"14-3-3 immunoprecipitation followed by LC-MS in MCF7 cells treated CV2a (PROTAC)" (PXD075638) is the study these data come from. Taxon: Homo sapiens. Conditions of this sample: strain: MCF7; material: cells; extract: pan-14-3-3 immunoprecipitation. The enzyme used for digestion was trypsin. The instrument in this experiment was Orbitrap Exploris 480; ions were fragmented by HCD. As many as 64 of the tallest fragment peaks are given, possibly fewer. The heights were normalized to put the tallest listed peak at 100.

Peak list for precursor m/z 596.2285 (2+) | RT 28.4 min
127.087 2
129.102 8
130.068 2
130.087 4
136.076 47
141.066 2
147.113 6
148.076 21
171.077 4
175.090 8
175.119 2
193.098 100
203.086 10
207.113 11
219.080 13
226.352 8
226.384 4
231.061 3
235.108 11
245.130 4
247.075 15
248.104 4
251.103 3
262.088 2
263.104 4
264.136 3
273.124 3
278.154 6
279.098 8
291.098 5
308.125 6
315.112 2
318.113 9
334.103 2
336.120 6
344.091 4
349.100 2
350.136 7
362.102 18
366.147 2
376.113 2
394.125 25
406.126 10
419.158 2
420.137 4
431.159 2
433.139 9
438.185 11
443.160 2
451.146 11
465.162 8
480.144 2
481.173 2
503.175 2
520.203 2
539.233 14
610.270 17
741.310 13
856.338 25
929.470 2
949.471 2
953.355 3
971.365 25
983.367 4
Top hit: [+57.0215]-YDDMATC[+57.0215]MK
Match probability: 0.80
Could also be: other 0.20
Precursor neutral mass: 1190.442 Da
Fragment ions: y1-H2O = 129.102, y1-NH3 = 130.087, immonium Y = 136.076, y1 = 147.113, int. MA-CO = 175.090, a1 = 193.098, int. MA = 203.086, int. DM-CO = 219.080, int. DD = 231.061, int. DM = 247.075, int. TC[+57.0215] = 262.088, y2 = 278.154, a2 = 308.125, b2-H2O = 318.113, b2 = 336.120, int. DDM = 362.102, int. DMAT = 419.158, b3-H2O = 433.139, y3 = 438.185, b3 = 451.146, y4 = 539.233, y5 = 610.270, y6 = 741.310, y7 = 856.338, y8-H2O = 953.355, y8 = 971.365